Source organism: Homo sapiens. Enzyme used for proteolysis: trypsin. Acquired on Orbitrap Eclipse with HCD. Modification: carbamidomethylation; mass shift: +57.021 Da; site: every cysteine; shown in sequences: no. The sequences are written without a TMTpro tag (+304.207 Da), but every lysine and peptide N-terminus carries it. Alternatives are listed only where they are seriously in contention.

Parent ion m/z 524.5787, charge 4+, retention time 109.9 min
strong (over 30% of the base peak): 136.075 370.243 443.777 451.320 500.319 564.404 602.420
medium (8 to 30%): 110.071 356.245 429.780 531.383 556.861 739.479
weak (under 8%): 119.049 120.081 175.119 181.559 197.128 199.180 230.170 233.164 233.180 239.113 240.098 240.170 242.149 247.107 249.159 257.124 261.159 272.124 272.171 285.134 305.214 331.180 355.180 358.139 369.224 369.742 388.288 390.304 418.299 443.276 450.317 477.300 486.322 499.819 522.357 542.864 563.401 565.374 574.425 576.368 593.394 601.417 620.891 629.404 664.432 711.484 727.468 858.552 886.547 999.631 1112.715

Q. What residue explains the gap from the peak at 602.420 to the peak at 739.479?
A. The residue mass of histidine (H) is 137.059, which matches the gap of 137.059.

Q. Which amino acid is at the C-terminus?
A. Lysine, K.

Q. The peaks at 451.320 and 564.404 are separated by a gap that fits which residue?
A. A residue mass of 113.084, that of leucine or isoleucine (L/I), matches the observed gap of 113.084.

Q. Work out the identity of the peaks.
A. 110.071 = immonium H | 120.081 = immonium F | 136.075 = immonium Y | 233.164 = int. FL-CO | 242.149 = int. IQ | 257.124 = int. QQ | 261.159 = int. FL | 285.134 = int. HF | 305.214 = whole tag | 370.243 = b4++ | 390.304 = a1 | 418.299 = b1 | 443.777 = b5++ | 451.320 = y1 | 500.319 = b6++ | 531.383 = b2 | 556.861 = b7++ | 564.404 = y2 | 574.425 = a3 | 602.420 = b3 | 620.891 = b8++ | 711.484 = a4 | 727.468 = y3 | 739.479 = b4 | 858.552 = a5 | 886.547 = b5 | 999.631 = b6 | 1112.715 = b7

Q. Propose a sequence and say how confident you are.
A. IIAHFLIQQYLK (99%)

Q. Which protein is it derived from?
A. ATP-dependent DNA helicase Q1 (RECQL, P46063), residues 545 to 556.